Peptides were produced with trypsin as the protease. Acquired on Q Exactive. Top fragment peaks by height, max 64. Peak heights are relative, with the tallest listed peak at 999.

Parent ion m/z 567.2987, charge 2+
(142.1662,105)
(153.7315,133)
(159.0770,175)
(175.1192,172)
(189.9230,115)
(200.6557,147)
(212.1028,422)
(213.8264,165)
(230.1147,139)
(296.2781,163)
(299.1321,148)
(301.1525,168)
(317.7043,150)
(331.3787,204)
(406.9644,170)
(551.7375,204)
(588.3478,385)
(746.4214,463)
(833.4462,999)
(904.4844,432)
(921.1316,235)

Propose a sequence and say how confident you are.
1. ASAASSASVQVR: very strong, 99%

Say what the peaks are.
m/z 159.08: b2
m/z 175.12: y1
m/z 212.10: b3-H2O
m/z 230.11: b3
m/z 301.15: b4
m/z 588.35: y5
m/z 746.42: y7
m/z 833.45: y8
m/z 904.48: y9

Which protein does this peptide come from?
Transducin/WD40 repeat-like superfamily protein (TWD40-2, F4KIH8), residues 568 to 579 (not unique: other genes encoding it, 6).

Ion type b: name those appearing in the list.
b2, b3 and b4.

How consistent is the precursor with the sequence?
theoretical_mz=567.2991; error=-0.7 ppm.